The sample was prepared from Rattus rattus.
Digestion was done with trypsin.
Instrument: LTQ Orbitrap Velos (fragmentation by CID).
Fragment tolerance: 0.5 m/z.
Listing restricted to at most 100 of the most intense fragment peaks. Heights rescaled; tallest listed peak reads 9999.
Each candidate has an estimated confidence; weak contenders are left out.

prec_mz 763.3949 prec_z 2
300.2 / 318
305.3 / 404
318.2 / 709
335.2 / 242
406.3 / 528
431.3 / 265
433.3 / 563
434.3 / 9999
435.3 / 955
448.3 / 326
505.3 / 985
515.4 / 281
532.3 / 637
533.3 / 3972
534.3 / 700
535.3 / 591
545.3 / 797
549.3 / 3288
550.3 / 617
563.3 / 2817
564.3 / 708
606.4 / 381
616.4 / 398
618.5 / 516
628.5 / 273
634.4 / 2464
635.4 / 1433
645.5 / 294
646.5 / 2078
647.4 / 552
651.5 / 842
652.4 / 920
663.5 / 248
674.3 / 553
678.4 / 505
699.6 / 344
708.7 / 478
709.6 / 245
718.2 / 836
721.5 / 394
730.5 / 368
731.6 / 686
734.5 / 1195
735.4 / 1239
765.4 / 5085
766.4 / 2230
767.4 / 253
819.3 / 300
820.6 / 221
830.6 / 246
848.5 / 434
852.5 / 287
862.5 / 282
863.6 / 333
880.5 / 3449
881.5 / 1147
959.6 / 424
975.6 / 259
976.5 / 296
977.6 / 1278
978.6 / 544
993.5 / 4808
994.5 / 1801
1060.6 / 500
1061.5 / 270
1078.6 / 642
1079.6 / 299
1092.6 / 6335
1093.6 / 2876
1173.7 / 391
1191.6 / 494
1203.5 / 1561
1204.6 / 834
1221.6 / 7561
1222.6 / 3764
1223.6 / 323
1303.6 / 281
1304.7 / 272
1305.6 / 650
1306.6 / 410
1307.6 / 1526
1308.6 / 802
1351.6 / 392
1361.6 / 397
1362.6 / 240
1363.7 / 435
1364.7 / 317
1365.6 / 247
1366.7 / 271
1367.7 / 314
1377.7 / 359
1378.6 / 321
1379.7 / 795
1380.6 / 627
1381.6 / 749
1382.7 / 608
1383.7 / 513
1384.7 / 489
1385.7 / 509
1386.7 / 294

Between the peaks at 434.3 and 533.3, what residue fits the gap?
Difference 99.0, in line with valine (V) (residue mass 99.1).

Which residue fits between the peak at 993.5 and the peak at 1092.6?
The interval measures 99.1 and matches valine (V), residue mass 99.1.

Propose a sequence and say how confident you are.
(itraq8)-EVLDSETLC(cam)R (prob. 0.99)

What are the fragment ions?
318.2 [y2-NH3] | 335.2 [y2] | 406.3 [a1] | 431.3 [y3-NH3] | 434.3 [b1] | 435.3 [b1 isotope] | 448.3 [y3] | 505.3 [a2] | 515.4 [b2-H2O] | 532.3 [y4-NH3] | 533.3 [b2] | 534.3 [b2 isotope] | 549.3 [y4] | 550.3 [y4 isotope] | 618.5 [a3] | 628.5 [b3-H2O] | 646.5 [b3] | 647.4 [b3 isotope] | 678.4 [y5] | 765.4 [y6] | 766.4 [y6 isotope] | 830.6 [b5-H2O] | 848.5 [b5] | 862.5 [y7-H2O] | 880.5 [y7] | 881.5 [y7 isotope] | 959.6 [b6-H2O] | 975.6 [y8-H2O] | 976.5 [y8-NH3] | 977.6 [b6] | 978.6 [b6 isotope] | 993.5 [y8] | 994.5 [y8 isotope] | 1060.6 [b7-H2O] | 1061.5 [b7-H2O isotope] | 1078.6 [b7] | 1079.6 [b7 isotope] | 1092.6 [y9] | 1093.6 [y9 isotope] | 1173.7 [b8-H2O] | 1191.6 [b8]